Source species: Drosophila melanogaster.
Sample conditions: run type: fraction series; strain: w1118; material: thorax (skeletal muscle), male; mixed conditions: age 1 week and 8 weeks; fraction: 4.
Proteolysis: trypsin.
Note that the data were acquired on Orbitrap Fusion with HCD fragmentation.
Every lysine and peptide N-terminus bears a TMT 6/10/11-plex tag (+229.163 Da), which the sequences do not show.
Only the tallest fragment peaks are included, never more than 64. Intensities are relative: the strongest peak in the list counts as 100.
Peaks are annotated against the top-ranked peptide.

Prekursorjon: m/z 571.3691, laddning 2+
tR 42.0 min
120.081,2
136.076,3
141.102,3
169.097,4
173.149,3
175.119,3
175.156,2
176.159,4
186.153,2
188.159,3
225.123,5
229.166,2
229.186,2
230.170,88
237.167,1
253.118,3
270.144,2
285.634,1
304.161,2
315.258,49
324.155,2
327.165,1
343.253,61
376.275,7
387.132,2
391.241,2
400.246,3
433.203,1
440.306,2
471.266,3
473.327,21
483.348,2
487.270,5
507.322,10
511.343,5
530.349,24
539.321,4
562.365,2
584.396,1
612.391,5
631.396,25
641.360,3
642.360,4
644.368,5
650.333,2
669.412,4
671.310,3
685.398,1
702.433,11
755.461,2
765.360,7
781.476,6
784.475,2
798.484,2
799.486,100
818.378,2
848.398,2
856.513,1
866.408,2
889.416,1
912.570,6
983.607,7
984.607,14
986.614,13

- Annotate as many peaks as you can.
  y1 (376.275), y2 (473.327), y3 (530.349), y4 (631.396), y5 (702.433), y6 (799.486), y6^2 (400.246), b1 (343.253), b2 (440.306), b3 (511.343), b4 (612.391), b5 (669.412), y6-H2O (781.476), y6-H2O^2 (391.241), a1 (315.258), a3 (483.348), a4 (584.396), precursor-H2O^2 (562.365), internal PA-CO (141.102), internal PA (169.097), internal PAT (270.144), internal PATG (327.165), whole tag (230.170)

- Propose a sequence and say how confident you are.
  LPATGPK
Assignment confidence: almost certain